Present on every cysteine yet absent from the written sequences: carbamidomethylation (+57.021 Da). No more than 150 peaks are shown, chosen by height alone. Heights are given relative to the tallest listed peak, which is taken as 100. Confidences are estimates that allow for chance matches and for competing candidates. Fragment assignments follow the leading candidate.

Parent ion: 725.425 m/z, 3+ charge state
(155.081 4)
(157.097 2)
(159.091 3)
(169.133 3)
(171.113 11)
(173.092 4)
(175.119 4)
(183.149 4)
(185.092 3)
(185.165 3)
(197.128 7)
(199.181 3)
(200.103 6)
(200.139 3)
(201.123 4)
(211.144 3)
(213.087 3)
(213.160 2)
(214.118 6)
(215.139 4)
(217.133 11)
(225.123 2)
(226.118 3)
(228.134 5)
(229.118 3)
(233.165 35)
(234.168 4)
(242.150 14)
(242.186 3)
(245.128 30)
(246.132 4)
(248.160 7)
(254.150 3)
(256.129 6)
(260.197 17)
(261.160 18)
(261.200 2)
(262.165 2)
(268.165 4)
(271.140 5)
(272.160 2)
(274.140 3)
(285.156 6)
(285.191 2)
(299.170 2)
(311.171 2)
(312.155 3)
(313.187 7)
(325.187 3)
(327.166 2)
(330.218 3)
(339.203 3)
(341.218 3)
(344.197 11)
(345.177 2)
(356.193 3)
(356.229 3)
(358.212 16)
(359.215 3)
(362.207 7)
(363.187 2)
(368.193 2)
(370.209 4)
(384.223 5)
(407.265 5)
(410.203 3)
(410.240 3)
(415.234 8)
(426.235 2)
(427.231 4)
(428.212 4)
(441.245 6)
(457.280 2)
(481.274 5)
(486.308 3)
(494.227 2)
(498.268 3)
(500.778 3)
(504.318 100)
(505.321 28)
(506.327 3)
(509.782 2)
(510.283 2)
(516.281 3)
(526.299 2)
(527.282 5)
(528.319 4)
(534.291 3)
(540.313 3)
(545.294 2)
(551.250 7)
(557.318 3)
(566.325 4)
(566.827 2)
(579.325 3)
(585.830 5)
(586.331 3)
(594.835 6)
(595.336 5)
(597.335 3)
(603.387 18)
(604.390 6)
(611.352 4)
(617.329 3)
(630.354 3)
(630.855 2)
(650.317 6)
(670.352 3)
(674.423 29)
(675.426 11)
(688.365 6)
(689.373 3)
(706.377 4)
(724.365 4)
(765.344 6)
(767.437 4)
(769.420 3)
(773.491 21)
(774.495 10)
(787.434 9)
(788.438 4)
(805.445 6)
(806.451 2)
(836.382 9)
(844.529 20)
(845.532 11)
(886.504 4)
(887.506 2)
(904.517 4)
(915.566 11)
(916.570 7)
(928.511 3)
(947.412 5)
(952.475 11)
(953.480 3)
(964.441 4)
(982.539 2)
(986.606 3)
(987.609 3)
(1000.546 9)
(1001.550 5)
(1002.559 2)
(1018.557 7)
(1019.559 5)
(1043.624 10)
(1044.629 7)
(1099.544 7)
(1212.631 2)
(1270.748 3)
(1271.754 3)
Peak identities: 260.197: y2 | 407.265: y3 | 504.318: y4 | 603.387: y5 | 674.423: y6 | 773.491: y7 | 844.529: y8 | 915.566: y9 | 986.606: y10 | 1043.624: y11 | 1270.748: y14 | 261.160: b2 | 362.207: b3 | 534.291: b5 | 706.377: b7 | 805.445: b8 | 904.517: b9 | 1018.557: b11 | 242.186: y2-H2O | 486.308: y4-H2O | 344.197: b3-H2O | 415.234: b4-H2O | 516.281: b5-H2O | 617.329: b6-H2O | 688.365: b7-H2O | 787.434: b8-H2O | 886.504: b9-H2O | 1000.546: b11-H2O | 233.165: a2 | 155.081: int TA-H2O | 157.097: int VG | 169.133: int VP-CO | 171.113: int AV | 173.092: int TA | 197.128: int VP | 200.103: int GAA | 214.118: int VGG | 215.139: int LT | 217.133: int PF-CO | 228.134: int GGL | 242.150: int LGA | 245.128: int PF | 254.150: int TAV-H2O | 256.129: int TAT-H2O | 268.165: int AVP | 271.140: int GAAA | 272.160: int TAV | 274.140: int TAT | 285.156: int GGLG | 299.170: int GLGA | 313.187: int VVGG | 341.218: int AVAV | 345.177: int ATTA | 358.212: int PFI | 457.280: int VPFI | 234.168: a2 13C | 246.132: int PF 13C | 261.200: y2 13C | 262.165: b2 13C | 359.215: int PFI 13C | 505.321: y4 13C | 506.327: y4 13C2 | 604.390: y5 13C | 675.426: y6 13C | 689.373: b7-H2O 13C | 774.495: y7 13C | 788.438: b8-H2O 13C | 806.451: b8 13C | 845.532: y8 13C | 887.506: b9-H2O 13C | 916.570: y9 13C | 987.609: y10 13C | 1001.550: b11-H2O 13C | 1002.559: b11-H2O 13C2 | 1019.559: b11 13C | 1044.629: y11 13C | 1271.754: y14 13C
Interpretation: FLTATTAVVGGLGAAAVAVPFIK
Estimated confidence: secure, 99%
PTMs: none
Chemical formula: C103H168N24O27
Calculated mass: 2173.2511 Da
Protein's organism: Aliivibrio salmonicida
Measured neutral mass: 2173.253 Da
Residues whose order the peaks leave open: F1-L2, A4-T5, T6-A7, I22-K23
Probably mixed in: KVSDFFLDFLQADVGMDTK (3+), giving 248.160: y2 | 363.187: y3 | 494.227: y4 | 551.250: y5 | 650.317: y6 | 724.365: b6 | 765.344: y7 | 836.382: y8 | 952.475: b8 | 964.441: y9 | 1099.544: b9 | 1212.631: b10

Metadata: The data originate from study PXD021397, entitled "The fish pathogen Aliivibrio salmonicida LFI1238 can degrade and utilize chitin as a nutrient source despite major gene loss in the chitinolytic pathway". Taxonomy: Aliivibrio salmonicida LFI1238. Experimental condition: strain: LFI1238; medium: minimal medium with 1% beta-chitin as sole carbon source; time: mid-exponential phase. Digestion was done with trypsin. These are HCD spectra acquired on Q Exactive.